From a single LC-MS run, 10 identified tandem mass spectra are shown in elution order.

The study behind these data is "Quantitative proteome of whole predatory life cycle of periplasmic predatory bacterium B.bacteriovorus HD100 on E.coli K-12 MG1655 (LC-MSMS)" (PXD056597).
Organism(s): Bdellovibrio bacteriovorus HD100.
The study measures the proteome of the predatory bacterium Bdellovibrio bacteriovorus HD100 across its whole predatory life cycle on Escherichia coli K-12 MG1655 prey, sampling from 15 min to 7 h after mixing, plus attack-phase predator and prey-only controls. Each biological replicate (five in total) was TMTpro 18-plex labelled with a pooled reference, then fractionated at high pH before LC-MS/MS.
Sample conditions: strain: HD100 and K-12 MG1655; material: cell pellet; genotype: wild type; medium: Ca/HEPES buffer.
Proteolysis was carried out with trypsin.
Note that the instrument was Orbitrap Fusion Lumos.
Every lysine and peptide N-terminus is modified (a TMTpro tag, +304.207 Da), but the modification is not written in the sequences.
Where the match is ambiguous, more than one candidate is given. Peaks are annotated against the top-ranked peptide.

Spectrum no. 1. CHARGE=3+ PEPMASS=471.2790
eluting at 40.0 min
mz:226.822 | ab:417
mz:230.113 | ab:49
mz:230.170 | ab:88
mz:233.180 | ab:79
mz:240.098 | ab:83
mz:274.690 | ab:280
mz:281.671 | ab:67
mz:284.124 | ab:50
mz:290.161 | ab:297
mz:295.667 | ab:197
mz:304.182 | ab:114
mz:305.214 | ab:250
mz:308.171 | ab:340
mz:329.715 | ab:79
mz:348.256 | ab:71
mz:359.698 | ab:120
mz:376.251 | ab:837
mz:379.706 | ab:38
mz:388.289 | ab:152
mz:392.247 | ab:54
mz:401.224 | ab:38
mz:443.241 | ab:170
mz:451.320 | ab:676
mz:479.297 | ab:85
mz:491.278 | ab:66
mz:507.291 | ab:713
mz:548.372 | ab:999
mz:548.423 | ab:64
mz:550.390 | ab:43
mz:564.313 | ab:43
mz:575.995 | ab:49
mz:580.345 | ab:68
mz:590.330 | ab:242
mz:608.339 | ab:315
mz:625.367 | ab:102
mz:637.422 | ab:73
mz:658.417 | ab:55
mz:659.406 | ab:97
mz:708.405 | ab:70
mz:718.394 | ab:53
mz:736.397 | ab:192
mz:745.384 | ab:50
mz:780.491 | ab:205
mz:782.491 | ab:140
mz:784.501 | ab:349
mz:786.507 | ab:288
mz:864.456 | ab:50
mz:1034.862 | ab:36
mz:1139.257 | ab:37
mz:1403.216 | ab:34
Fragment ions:
548.37  y2
376.25  b1
507.29  b2
451.32  y1
608.34  b3
274.69  y2++
305.21  cleaved tag
590.33  b3-H2O
736.40  b4
659.41  y3-NH3
479.30  a2
348.26  a1
708.41  a4
580.35  a3
658.42  y3-H2O
718.39  b4-H2O
864.46  b5
230.11  internal-TQ
Sequences that fit:
* AMTQQPK, probability 0.99
Modifications: only the fixed ones
Protein match: Uncharacterized protein (Bd3707, Q6MH51)
Position in protein: 220-226
Observed mass: 1410.815 Da

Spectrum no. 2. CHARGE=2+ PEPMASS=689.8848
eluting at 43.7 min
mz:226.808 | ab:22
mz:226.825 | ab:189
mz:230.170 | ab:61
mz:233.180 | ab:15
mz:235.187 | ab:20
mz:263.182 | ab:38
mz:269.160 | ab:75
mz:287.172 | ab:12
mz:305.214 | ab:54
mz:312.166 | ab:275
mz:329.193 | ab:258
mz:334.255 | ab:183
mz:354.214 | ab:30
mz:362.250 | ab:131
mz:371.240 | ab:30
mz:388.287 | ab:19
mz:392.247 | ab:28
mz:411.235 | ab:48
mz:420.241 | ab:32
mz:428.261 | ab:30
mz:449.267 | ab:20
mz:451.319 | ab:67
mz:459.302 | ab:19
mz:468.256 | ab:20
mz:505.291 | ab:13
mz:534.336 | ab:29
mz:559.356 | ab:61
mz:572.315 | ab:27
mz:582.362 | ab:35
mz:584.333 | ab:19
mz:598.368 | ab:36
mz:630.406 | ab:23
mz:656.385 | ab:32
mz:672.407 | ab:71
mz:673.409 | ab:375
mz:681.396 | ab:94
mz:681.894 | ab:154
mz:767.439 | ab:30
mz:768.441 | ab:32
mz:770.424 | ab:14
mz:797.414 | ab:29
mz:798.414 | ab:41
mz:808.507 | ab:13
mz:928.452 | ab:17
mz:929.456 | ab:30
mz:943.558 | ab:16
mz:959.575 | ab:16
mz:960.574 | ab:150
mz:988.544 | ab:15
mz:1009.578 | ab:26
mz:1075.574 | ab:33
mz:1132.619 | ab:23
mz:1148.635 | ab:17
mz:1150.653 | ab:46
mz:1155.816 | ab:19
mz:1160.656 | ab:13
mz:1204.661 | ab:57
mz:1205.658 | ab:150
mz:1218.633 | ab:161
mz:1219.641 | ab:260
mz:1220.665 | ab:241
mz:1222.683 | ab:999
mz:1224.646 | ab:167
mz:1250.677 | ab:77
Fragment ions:
451.32  y1
305.21  cleaved tag
582.36  y2
767.44  y4
797.41  b5
392.25  b1
449.27  b2
584.33  a3
928.45  b6
Sequences that fit:
* SGYGQMK, probability 0.90
Modifications: only the fixed ones
Protein match: Putative aminopeptidase (Bd0755, Q6MPT6)
Position in protein: 27-33
Observed mass: 1377.755 Da

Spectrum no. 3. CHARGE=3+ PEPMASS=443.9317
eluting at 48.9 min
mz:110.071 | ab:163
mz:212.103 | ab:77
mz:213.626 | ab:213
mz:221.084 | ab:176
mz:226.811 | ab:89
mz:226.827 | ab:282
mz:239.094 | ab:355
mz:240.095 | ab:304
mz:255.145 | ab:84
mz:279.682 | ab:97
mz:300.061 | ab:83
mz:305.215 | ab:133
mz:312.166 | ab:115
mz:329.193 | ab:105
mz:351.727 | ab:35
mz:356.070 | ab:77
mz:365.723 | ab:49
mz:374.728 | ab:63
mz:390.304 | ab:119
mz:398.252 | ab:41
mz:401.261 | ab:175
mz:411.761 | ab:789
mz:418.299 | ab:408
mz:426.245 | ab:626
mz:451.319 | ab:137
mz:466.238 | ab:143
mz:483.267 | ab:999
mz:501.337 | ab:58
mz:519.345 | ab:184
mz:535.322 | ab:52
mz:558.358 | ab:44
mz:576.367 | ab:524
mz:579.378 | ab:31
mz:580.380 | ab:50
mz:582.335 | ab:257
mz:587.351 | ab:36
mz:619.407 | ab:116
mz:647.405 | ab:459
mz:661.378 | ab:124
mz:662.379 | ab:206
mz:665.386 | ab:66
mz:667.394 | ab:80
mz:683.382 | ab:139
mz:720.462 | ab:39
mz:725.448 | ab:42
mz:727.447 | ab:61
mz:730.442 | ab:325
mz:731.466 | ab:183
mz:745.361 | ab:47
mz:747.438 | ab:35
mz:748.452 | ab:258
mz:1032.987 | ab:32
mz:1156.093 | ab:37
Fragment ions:
483.27  y5
426.25  y4
576.37  b3
647.41  b4
418.30  b1
730.44  b5-H2O
748.45  b5
582.34  y6
213.63  y4++
519.35  b2
466.24  y5-NH3
683.38  y7
305.22  cleaved tag
390.30  a1
619.41  a4
312.17  y3-NH3
329.19  y3
255.15  y2-NH3
212.10  internal-GPG
501.34  b2-H2O
558.36  b3-H2O
720.46  a5
Sequences that fit:
* LTGATVGPGPR, probability 0.99
Modifications: only the fixed ones
Protein match: Cytochrome c domain-containing protein (Bd2528, Q6MK82)
Position in protein: 322-332
Observed mass: 1328.773 Da

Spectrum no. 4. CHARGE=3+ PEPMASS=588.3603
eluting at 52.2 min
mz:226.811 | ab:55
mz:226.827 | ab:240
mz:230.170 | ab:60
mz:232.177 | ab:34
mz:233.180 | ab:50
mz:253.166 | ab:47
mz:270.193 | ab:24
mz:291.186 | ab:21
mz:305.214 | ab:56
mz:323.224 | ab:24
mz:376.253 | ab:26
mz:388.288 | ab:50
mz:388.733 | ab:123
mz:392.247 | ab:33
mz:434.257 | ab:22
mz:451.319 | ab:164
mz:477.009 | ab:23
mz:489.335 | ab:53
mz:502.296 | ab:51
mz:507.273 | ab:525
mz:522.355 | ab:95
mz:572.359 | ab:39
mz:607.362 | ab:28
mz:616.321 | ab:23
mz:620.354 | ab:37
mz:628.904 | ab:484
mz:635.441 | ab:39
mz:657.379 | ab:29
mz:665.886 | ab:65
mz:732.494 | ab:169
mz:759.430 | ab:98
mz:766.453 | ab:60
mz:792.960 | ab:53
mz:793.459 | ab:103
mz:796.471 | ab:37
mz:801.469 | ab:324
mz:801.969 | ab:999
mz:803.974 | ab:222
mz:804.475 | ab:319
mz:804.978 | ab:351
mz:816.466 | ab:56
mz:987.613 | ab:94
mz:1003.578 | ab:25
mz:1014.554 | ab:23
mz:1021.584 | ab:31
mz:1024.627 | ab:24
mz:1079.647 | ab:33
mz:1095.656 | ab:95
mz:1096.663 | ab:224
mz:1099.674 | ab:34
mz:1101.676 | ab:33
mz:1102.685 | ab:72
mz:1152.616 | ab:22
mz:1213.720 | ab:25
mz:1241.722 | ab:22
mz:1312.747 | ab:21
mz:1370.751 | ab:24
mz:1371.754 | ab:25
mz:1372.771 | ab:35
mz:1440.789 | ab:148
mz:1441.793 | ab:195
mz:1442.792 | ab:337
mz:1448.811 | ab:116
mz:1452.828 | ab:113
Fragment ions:
507.27  b2
628.90  y9++
732.49  y4
451.32  y1
388.73  b4++
759.43  b4-NH3
522.36  y2
987.61  y7
305.21  cleaved tag
253.17  y2-NH3++
572.36  y8++
635.44  y3
620.35  b3
392.25  b1
1213.72  a9
1014.55  b7-NH3
1241.72  b9
1312.75  b10
Sequences that fit:
* SDLRPSAPLAK, probability 0.99
Modifications: only the fixed ones
Protein match: Fibronectin type-III domain-containing protein (Bd1117, Q6MNW3)
Position in protein: 274-284
Observed mass: 1762.059 Da

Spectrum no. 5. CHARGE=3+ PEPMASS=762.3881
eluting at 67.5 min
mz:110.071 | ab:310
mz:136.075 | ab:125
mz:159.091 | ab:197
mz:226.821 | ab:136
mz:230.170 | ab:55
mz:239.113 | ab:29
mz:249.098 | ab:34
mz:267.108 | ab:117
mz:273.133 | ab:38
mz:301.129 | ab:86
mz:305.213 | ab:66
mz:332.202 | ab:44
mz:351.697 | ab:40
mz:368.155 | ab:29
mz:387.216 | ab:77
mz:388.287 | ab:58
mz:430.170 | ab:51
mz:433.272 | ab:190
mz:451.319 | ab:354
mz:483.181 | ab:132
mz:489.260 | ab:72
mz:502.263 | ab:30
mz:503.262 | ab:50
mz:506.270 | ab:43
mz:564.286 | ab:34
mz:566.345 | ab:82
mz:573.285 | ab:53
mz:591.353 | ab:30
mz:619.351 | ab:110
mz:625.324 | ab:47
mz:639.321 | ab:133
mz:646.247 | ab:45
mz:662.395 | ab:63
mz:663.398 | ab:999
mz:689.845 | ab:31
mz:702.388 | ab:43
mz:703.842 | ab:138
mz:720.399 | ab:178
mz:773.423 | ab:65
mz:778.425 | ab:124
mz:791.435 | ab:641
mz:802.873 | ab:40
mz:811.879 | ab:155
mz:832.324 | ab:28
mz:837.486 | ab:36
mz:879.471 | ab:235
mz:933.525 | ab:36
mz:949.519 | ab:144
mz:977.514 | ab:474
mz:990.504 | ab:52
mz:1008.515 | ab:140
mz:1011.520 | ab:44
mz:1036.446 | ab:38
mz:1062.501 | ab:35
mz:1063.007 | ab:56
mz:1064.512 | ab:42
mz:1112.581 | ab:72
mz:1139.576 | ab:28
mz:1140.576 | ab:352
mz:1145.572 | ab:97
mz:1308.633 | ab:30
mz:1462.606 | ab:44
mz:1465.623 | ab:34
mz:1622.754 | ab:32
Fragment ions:
663.40  y3
791.44  b4
977.51  b5
451.32  y1
1140.58  b6
110.07  imm H
879.47  y5
159.09  imm W
433.27  b1
720.40  b3
811.88  b10++
949.52  a5
1008.52  y6
703.84  b8++
639.32  b7++
483.18  internal-HETD
136.08  imm Y
778.43  y4
267.11  internal-HE
619.35  b2
1145.57  y7
301.13  internal-YH
566.35  y2
1112.58  a6
305.21  cleaved tag
773.42  b4-H2O
573.29  y7++
990.50  y6-H2O
430.17  internal-YHE
332.20  y3++
702.39  b3-H2O
802.87  b10-H2O++
273.13  internal-YH-CO
249.10  internal-HE-H2O
564.29  y7-H2O++
1622.75  b10
591.35  a2
1308.63  y8
368.16  internal-HET
239.11  internal-HE-CO
Sequences that fit:
* QWTAWYHETDPDK, probability 0.99
Modifications: only the fixed ones
Protein match: 2-methylcitrate dehydratase (Bd2500, Q6MKA6)
Position in protein: 393-405
Observed mass: 2284.142 Da

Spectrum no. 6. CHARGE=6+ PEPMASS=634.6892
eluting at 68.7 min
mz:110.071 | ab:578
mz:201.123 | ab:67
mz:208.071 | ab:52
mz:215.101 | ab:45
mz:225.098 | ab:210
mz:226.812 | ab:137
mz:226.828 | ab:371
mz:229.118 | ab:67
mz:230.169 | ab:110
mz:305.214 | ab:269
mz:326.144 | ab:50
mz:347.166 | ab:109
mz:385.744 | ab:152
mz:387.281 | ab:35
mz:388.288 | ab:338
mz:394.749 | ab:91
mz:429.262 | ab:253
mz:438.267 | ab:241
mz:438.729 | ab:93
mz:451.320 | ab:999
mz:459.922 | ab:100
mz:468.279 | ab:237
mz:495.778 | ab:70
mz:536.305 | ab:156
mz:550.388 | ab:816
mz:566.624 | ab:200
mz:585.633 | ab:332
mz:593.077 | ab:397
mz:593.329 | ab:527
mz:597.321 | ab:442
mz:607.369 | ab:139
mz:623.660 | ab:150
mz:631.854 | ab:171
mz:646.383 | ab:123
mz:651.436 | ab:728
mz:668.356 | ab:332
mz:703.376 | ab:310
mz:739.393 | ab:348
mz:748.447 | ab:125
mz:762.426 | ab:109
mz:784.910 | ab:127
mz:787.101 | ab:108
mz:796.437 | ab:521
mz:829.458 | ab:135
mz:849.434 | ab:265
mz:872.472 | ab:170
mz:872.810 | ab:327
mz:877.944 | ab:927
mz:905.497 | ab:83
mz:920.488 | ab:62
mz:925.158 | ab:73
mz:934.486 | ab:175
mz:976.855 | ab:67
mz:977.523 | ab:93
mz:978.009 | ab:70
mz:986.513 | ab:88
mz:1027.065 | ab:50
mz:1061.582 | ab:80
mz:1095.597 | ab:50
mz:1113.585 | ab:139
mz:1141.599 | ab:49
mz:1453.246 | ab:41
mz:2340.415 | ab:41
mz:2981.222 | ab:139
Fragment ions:
451.32  y1
877.94  b12++
550.39  y2
651.44  y3
110.07  imm H
796.44  b15+++
597.32  b2
739.39  b4
668.36  b3
585.63  b12+++
872.81  b17+++ iso1
703.38  b9++
305.21  cleaved tag
849.43  b11++
429.26  y5-H2O++
438.27  y5++
468.28  b1
225.10  internal-SH
566.62  b11+++
934.49  b13++
631.85  prec-NH3^6
872.47  b17+++
536.31  y7-H2O++
385.74  y4-H2O++
829.46  b16+++
784.91  b10++
748.45  internal-SKVE
438.73  b5++
394.75  y4++
905.50  b18+++
978.01  b14++
495.78  y6++
976.86  b20+++
229.12  internal-VE
201.12  internal-LS
326.14  internal-SHT
215.10  internal-VD
Sequences that fit:
* YEAAHLRPYYEGLSKVEVVDSHTVK, probability 0.99
Modifications: only the fixed ones
Protein match: ABC-type Dipeptide transport protein, periplasmic (dppA, Q6MQU9)
Position in protein: 126-150
Observed mass: 3802.092 Da

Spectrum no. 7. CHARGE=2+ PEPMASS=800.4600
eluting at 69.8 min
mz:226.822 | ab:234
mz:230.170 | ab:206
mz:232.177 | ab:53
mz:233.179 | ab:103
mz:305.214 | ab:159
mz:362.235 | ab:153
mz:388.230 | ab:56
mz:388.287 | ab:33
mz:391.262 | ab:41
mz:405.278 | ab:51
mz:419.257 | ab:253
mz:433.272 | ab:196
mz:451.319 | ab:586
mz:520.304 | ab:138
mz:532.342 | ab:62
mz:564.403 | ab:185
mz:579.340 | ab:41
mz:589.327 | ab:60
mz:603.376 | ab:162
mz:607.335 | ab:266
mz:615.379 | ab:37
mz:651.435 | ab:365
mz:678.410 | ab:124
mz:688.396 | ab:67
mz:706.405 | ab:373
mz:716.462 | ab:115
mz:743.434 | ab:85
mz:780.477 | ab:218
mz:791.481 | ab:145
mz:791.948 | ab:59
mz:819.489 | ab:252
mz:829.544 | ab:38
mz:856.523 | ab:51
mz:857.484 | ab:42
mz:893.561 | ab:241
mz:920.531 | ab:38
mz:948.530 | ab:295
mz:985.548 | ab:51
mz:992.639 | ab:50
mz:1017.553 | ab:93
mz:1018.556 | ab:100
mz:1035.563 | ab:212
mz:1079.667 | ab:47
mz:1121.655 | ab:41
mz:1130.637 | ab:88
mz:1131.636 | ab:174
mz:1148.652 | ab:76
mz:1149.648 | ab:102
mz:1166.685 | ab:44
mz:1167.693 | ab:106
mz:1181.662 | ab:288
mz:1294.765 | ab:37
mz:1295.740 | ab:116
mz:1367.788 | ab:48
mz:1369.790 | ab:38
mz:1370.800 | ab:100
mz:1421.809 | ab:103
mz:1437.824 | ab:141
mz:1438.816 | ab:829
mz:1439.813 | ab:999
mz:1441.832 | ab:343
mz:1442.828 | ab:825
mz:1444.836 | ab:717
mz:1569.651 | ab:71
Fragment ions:
1181.66  y11
419.26  b1
305.21  cleaved tag
743.43  b4
791.95  prec-NH3++
388.23  y4
856.52  b5
985.55  y9
857.48  y8
391.26  a1
615.38  b3
Sequences that fit:
* NPVQIINEAAAR, probability 0.90
Modifications: only the fixed ones
Protein match: Probable Enterochelin esterase (Bd1622, Q6MMK6)
Position in protein: 79-90
Observed mass: 1598.905 Da

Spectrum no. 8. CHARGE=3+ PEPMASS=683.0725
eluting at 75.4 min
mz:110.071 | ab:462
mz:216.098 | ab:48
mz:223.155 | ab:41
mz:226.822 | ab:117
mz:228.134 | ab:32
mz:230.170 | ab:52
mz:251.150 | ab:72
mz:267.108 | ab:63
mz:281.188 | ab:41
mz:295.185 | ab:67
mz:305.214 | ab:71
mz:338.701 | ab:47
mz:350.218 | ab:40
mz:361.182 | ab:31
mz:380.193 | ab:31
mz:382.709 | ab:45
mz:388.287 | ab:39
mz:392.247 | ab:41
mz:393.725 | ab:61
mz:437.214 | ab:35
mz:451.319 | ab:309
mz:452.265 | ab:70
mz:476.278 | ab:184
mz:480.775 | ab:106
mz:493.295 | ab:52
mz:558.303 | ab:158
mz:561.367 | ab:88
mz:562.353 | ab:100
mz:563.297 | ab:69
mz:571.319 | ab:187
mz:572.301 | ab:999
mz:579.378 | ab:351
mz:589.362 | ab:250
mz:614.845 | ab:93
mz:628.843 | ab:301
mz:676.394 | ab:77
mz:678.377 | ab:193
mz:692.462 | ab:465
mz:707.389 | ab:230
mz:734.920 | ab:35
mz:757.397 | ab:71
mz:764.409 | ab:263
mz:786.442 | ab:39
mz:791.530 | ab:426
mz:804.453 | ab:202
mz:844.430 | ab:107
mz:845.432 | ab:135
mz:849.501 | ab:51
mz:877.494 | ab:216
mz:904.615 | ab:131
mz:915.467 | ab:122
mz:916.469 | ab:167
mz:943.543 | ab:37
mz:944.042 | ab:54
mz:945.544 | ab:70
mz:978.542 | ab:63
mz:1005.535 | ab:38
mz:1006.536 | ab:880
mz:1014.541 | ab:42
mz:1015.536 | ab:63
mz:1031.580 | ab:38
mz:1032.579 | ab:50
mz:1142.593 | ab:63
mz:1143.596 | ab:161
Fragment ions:
572.30  b8++
1006.54  b7
692.46  y3
110.07  imm H
791.53  y4
579.38  y2
451.32  y1
628.84  b9++
764.41  b5
707.39  b4
877.49  b6
678.38  b10++
1143.60  b8
904.62  y5
562.35  y2-NH3
561.37  y2-H2O
251.15  internal-HL
305.21  cleaved tag
563.30  b8-H2O++
267.11  internal-EH
978.54  a7
493.30  b2
849.50  a6
392.25  b1
223.16  internal-HL-CO
350.22  internal-HLV
734.92  b11++
437.21  internal-GLEH
380.19  internal-LEH
Sequences that fit:
* STVDGLEHLVIQK, probability 0.99
Modifications: only the fixed ones
Protein match: 3,4-dihydroxy-2-butanone 4-phosphate synthase (ribA, Q6MIV8)
Position in protein: 231-243
Observed mass: 2046.196 Da
Probable co-eluting peptide: NGISQVGAVASWPIADR (3+, m/z 682.37): y3 361.18, b2 476.28, y5 571.32, b3 589.36, b4 676.39, y6 757.40, b5 804.45, y7 844.43, y8 915.47, y9 1014.54, b8 1031.58, y11 1142.59

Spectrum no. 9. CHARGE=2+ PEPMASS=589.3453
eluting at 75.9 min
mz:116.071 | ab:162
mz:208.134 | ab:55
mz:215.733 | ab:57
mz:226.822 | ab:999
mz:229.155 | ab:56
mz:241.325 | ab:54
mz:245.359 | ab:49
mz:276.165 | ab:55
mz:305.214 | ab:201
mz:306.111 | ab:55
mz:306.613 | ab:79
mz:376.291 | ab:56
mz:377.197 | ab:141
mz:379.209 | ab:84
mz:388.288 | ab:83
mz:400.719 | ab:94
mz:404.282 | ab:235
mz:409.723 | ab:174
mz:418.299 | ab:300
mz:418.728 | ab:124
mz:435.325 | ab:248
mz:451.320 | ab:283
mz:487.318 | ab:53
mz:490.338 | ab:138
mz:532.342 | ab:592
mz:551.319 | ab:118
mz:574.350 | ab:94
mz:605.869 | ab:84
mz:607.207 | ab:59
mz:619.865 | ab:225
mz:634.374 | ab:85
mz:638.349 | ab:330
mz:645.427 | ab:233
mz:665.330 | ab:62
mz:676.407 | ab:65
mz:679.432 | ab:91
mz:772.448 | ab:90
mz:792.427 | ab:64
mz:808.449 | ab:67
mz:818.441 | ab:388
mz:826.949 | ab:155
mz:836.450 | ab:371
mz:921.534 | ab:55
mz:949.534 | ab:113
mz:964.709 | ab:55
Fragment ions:
818.44  b5-H2O
836.45  b5
638.35  b3
404.28  b1
305.21  cleaved tag
116.07  y1
551.32  b2
949.53  b6
574.35  b3-CH4SO
772.45  b5-CH4SO
376.29  a1
229.16  y2
921.53  a6
487.32  b2-CH4SO
Sequences that fit:
* VM(+15.99)SPTLLP, probability 0.99
Modifications: oxidation on M2
Protein match: Uncharacterized protein (Bd0527, Q6MQE4)
Position in protein: 396-403
Observed mass: 1176.676 Da

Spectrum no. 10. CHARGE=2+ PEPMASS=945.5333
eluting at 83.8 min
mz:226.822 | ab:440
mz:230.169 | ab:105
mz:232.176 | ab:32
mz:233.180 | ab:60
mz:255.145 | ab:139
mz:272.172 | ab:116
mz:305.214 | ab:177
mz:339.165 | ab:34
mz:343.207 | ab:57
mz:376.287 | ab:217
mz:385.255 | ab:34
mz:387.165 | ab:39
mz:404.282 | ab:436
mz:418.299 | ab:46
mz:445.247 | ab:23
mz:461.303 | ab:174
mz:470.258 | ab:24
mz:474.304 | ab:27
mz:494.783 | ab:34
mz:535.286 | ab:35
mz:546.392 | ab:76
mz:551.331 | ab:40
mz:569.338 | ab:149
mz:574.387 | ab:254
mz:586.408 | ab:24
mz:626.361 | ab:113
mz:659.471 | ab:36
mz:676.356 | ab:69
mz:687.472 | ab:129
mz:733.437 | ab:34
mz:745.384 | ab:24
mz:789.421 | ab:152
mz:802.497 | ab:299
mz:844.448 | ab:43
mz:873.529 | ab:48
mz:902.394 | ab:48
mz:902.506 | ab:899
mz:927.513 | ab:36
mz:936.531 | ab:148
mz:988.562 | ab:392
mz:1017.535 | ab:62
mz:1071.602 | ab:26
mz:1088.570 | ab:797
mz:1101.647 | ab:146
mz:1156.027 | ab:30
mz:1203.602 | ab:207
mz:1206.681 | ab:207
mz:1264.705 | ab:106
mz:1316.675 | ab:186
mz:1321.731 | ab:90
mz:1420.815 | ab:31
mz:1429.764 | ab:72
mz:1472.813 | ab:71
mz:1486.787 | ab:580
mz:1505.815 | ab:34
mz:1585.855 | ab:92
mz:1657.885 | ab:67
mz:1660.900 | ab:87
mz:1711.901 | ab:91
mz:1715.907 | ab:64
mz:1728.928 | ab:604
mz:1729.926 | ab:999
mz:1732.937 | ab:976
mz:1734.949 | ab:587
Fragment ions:
902.51  y8
1088.57  y10
1486.79  y14
404.28  b1
988.56  b7
802.50  b5
574.39  b3
376.29  a1
1203.60  y11
1316.68  y12
305.21  cleaved tag
461.30  b2
789.42  y7
569.34  y5
936.53  prec-H2O++
1101.65  b8
255.15  y2-NH3
687.47  b4
272.17  y2
626.36  y6
1264.71  b9
1321.73  b10
546.39  a3
1429.76  y13
1017.54  y9
873.53  b6
551.33  y5-H2O
659.47  a4
385.26  y3
1505.82  b12
Sequences that fit:
* VGLLDADIYGPSIPR, probability 0.99
Modifications: only the fixed ones
Protein match: Iron-sulfur cluster carrier protein (mrp, Q6MNU8)
Position in protein: 49-63
Observed mass: 1889.052 Da